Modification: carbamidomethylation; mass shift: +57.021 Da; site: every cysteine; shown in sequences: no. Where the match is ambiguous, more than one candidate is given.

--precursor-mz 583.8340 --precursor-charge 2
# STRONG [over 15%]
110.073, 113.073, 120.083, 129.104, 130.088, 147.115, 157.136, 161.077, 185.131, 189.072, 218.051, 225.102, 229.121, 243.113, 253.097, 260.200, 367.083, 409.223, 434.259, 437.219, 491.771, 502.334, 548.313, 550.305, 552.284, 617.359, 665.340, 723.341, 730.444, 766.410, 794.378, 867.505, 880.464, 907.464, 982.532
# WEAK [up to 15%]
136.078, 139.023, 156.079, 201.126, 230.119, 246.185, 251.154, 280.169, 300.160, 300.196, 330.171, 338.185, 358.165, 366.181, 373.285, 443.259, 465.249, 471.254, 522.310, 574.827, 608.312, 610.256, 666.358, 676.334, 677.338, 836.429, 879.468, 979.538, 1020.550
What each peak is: 147.115 -> y1 | 794.378 -> b7 | 907.464 -> b8 | 157.136 -> a2 | 129.104 -> y1-H2O | 130.088 -> y1-NH3 | 491.771 -> y8++ | 434.259 -> y7++ | 260.200 -> y2 | 730.444 -> y6 | 110.073 -> imm H | 982.532 -> y8 | 617.359 -> y5 | 437.219 -> b4 | 185.131 -> b2 | 665.340 -> b6 | 550.305 -> b5 | 409.223 -> a4 | 548.313 -> y9++ | 867.505 -> y7 | 225.102 -> DH-CO internal | 253.097 -> DH internal | 502.334 -> y4 | 229.121 -> LD internal | 358.165 -> IDE internal | 201.126 -> LD-CO internal | 1020.550 -> b9 | 879.468 -> a8 | 366.181 -> LDH internal | 574.827 -> p-H2O++ | 471.254 -> IDEI internal | 522.310 -> a5 | 373.285 -> y3 | 251.154 -> HI internal | 300.160 -> b3
ID: ALDHIDEIIK
Match confidence: almost certain
Modifications: none | Formula: C52H87N13O17 | Error: +16.4 ppm | Measured neutral mass: 1165.653 Da | Peptide ends: one end was not made by the enzyme

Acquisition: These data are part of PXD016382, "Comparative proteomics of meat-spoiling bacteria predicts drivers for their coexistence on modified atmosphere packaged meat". Sample conditions: material: bacterial cells; medium: meat simulation medium; time: exponential growth phase. Proteolytic enzyme: trypsin. Spectra from Q Exactive HF-X, fragmentation method HCD.